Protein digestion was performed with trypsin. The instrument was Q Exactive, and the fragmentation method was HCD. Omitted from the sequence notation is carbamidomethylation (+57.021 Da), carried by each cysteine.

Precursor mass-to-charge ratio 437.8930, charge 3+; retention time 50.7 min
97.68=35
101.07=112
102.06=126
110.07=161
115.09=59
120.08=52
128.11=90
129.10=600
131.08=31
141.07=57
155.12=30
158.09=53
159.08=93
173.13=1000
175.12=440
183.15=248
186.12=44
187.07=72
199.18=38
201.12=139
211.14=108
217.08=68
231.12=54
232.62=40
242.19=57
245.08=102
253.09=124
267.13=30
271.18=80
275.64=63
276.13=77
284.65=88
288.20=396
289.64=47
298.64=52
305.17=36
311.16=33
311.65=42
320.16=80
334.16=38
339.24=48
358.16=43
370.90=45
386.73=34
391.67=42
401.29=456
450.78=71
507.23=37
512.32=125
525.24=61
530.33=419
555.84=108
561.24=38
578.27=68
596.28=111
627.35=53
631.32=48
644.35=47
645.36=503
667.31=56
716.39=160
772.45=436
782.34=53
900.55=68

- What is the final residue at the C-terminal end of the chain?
  R = arginine.

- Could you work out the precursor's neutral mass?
  1310.657 Da, found by subtracting 1.00728 from the m/z and multiplying the difference by 3.

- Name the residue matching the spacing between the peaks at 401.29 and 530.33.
  Here the gap is 129.04, a match for glutamate (E) with its residue mass of 129.04.

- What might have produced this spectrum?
    GKHDSAADELLR: 98%

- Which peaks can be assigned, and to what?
  y(1)+ (175.12); y(2)+ (288.20); y(3)+ (401.29); y(4)+ (530.33); y(5)+ (645.36); y(6)+ (716.39); b(2)+ (186.12); b(5)+ (525.24); b(6)+ (596.28); b(6)++ (298.64); b(7)+ (667.31); b(7)++ (334.16); b(8)+ (782.34); b(8)++ (391.67); y(1)-NH3+ (158.09); y(2)-NH3+ (271.18); y(4)-H2O+ (512.32); y(5)-H2O+ (627.35); b(3)-H2O+ (305.17); b(5)-H2O+ (507.23); b(6)-H2O+ (578.27); b(6)-H2O++ (289.64); int SA-CO (131.08); int SA-H2O (141.07); int SA (159.08); int AD (187.07); int DE-CO (217.08); int DE (245.08); int HD (253.09); int DEL (358.16); immonium E (102.06); immonium H (110.07)

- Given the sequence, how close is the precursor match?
  The m/z should be 437.8932 in theory, so the error is -0.5 ppm.

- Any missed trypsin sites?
  1 in total, after K2.

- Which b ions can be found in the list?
  b2, b5, b6, b7 and b8.